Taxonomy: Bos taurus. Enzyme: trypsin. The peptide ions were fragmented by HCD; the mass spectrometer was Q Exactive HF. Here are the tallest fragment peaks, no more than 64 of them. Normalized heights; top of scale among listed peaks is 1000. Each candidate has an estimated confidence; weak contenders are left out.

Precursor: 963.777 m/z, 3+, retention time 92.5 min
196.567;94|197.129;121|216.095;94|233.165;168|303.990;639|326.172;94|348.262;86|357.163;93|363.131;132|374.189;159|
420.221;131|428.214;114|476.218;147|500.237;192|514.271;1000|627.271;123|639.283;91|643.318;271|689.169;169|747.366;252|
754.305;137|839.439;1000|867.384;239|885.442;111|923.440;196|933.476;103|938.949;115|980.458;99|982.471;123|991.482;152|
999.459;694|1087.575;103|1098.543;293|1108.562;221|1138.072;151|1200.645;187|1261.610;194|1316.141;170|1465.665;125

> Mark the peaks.
y4 at 514.271; y5 +E at 643.318; y7 +PV at 839.439; y7 2+ at 420.221; y8 +C(cam) at 999.459; y8 2+ at 500.237; y9 +V at 1098.543; y10 +Y at 1261.610; y12 +GF at 1465.665; b2 +SQ at 216.095; b3 +M(ox) at 363.131; b4 +I at 476.218; b5 +Y at 639.283; b6 +D at 754.305; b7 +I at 867.384; b8 +I at 980.458; internal PV at 197.129; internal PVE at 326.172

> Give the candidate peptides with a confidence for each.
SQM(ox)IYDIIDNSQGFYVC(cam)PVEPQNR 99%